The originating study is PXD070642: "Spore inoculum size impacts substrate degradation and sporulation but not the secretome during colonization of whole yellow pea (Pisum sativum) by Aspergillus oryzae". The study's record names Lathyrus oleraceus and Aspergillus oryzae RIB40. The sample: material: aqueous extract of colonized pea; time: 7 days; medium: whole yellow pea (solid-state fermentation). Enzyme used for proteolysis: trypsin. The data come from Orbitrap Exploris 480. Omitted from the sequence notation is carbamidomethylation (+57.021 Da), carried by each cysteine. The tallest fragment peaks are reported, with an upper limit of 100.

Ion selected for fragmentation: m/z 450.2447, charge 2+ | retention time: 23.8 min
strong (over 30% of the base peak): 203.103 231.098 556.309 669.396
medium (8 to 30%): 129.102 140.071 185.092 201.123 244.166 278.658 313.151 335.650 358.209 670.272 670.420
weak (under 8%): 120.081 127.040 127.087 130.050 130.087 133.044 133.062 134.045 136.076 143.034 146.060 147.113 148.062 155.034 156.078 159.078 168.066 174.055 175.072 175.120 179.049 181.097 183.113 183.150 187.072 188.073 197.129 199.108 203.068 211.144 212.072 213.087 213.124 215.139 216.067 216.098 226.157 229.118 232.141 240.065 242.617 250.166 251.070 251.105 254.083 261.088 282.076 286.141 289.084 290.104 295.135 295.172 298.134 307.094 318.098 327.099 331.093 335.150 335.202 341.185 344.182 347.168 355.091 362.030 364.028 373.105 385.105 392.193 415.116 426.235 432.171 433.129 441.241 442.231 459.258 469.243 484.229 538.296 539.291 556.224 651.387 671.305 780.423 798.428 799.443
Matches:
- TELPTNPK	0.99
Chemical formula: C39H66N10O14
Calculated mass: 898.4760 Da
Mass error: -1.3 ppm
Bonds covered: 7 of 7
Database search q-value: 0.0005
Source protein: Elongation factor 1-beta (AO090038000287, Q2U2W9)
Residues: 86-93
Observed mass: 898.475 Da
Order taken from the database: none
What each peak is: 556.309 [y5+], 231.098 [b2+], 203.103 [a2+], 669.396 [y6+], 278.658 [y5++], 244.166 [y2+], 313.151 [PTN internal], 358.209 [y3+], 129.102 [y1-H2O+], 459.258 [y4+], 130.087 [y1-NH3+], 426.235 [LPTN internal], 147.113 [y1+], 798.428 [y7+], 344.182 [b3+], 341.185 [y3-NH3+], 335.202 [y6++], 538.296 [y5-H2O+], 651.387 [y6-H2O+], 539.291 [y5-NH3+], 213.087 [b2-H2O+], 183.150 [LP-CO internal], 780.423 [y7-H2O+], 441.241 [b4+], 199.108 [PT internal], 181.097 [PT-H2O internal], 226.157 [y2-H2O+], 216.098 [TN internal], 211.144 [LP internal], 442.231 [y4-NH3+]